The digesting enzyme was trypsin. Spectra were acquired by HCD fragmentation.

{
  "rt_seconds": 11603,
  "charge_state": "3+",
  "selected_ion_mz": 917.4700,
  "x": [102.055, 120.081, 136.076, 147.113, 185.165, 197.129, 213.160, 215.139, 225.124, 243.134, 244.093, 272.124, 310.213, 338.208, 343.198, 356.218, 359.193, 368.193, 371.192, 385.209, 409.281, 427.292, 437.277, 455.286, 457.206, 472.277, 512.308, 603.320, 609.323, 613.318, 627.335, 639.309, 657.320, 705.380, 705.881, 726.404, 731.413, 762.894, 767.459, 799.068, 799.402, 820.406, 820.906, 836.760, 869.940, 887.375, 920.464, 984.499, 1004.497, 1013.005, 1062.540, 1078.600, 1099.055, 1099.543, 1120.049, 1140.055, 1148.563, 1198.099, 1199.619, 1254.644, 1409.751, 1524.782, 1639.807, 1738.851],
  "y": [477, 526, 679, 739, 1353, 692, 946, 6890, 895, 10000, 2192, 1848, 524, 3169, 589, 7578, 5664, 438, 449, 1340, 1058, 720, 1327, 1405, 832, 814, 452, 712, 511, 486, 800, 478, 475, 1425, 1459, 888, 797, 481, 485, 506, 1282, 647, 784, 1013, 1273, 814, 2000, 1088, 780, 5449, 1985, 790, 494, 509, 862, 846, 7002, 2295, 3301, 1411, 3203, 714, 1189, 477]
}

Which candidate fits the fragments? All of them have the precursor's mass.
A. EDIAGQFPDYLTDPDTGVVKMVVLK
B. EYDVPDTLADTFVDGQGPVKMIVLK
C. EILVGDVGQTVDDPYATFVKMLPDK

Choice C, EILVGDVGQTVDDPYATFVKMLPDK. Matched ions (b and y): 1 for A, 1 for B and 27 for C.

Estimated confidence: 99%
Fragment ions:
| m/z | ion |
|---|---|
| 102.055 | a1 |
| 120.081 | imm(F) |
| 136.076 | imm(Y) |
| 147.113 | y1 |
| 185.165 | int LV-CO |
| 213.160 | int LV |
| 215.139 | a2 |
| 225.124 | b2-H2O |
| 243.134 | b2 |
| 272.124 | int VGD |
| 338.208 | b3-H2O |
| 356.218 | b3 |
| 359.193 | y3 |
| 371.192 | int VGDV |
| 385.209 | int LVGD |
| 427.292 | a4 |
| 437.277 | b4-H2O |
| 455.286 | b4 |
| 472.277 | y4 |
| 512.308 | b5 |
| 603.320 | y5 |
| 609.323 | b6-H2O |
| 627.335 | b6 |
| 705.380 | y12^2 |
| 705.881 | y12^2 13C |
| 726.404 | b7 |
| 731.413 | y6 |
| 762.894 | y13^2 |
| 799.068 | y22^3 |
| 799.402 | y22^3 13C |
| 820.406 | y14^2 |
| 820.906 | y14^2 13C |
| 836.760 | y23^3 |
| 869.940 | y15^2 |
| 920.464 | y16^2 |
| 984.499 | y17^2 |
| 1004.497 | y18-NH3^2 |
| 1013.005 | y18^2 |
| 1062.540 | y19^2 |
| 1078.600 | y9 |
| 1120.049 | y20^2 |
| 1148.563 | y21^2 |
| 1198.099 | y22^2 |
| 1254.644 | y23^2 |
| 1409.751 | y12 |
| 1524.782 | y13 |
| 1639.807 | y14 |